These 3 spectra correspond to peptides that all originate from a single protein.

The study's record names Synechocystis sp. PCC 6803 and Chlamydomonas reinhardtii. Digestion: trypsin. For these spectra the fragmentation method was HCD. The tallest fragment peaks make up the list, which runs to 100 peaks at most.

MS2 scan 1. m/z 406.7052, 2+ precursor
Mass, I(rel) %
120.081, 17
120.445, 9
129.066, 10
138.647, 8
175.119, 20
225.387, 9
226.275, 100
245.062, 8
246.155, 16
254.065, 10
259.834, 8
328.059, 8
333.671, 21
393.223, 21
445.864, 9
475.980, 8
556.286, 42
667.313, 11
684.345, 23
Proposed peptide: GAQYFAR - very high
Ion assignments: 175.119 y1 +R, 246.155 y2 +A, 393.223 y3 +F, 556.286 y4 +Y, 684.345 y5 +Q, 129.066 b2 +GA, 667.313 y5-NH3, 120.081 imm(F)

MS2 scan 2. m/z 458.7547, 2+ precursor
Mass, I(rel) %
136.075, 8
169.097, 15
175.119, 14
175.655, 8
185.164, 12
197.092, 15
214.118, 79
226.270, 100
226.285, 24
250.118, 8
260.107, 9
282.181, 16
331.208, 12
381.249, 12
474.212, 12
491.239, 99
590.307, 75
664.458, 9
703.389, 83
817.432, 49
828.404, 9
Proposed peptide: VNLVC(cam)VGR - very high
Ion assignments: 175.119 y1 +R, 331.208 y3 +VG, 491.239 y4 +C(cam), 590.307 y5 +V, 703.389 y6 +L, 817.432 y7 +N, 214.118 b2 +VN, 474.212 y4-NH3, 197.092 b2-NH3, 260.107 internal VC(cam)

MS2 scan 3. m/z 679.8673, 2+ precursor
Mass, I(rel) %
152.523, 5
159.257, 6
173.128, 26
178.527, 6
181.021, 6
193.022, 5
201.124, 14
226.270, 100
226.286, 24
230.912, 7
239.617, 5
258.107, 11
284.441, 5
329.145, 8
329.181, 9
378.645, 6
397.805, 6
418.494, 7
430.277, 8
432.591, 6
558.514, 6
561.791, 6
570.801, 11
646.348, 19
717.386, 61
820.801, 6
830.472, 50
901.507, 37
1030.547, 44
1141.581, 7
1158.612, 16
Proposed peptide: SLQEALASELAAR - very high
Ion assignments: 430.277 y4, 646.348 y6 +SE, 717.386 y7 +A, 830.472 y8 +L, 901.507 y9 +A, 1030.547 y10 +E, 1158.612 y11 +Q, 201.124 b2 +SL, 329.181 b3 +Q, 1141.581 y11-NH3, 570.801 y11-H2O++, 173.128 a2, 258.107 internal QE, 329.145 internal QEA

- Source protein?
  ATP synthase gamma chain, chloroplastic (ATPC, P12113, Chlamydomonas reinhardtii).

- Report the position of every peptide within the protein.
  VNLVCVGR (148-155), GAQYFAR (157-163), SLQEALASELAAR (300-312).

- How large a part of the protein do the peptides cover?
  8% (28 of 358 residues).